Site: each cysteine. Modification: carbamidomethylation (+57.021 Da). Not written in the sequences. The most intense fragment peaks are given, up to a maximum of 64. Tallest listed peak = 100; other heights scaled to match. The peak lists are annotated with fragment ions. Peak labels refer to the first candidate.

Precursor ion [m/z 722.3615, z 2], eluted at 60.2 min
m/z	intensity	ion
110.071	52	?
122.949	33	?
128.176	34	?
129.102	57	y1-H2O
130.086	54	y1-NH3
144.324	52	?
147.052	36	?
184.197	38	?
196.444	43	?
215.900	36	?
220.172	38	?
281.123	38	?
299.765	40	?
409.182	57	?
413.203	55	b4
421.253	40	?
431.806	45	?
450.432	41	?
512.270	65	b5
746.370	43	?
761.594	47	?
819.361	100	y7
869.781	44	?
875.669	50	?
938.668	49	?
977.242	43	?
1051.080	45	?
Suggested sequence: SPEVVLPSEMNNK - probable
Calculated monoisotopic mass: 1442.7075 Da
Error: +0.6 ppm
Matched intensity: 26%
Cleavages seen: 3 of 12
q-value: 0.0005
Protein match: UBC core domain-containing protein (LOC115589783, A0A671TNC2)
Residues: 476-488
Residues the ladder does not order: S1-V4, P7-K13

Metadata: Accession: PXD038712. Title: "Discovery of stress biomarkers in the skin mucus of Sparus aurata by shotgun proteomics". In terms of species, the sample is from Sparus aurata. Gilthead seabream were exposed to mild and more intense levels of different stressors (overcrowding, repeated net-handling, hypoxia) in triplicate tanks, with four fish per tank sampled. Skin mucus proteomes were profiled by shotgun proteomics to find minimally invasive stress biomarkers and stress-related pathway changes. Sample details: material: skin mucus; treatment: hypoxia. Proteins were cut into peptides with trypsin. Note that the instrument was Q Exactive.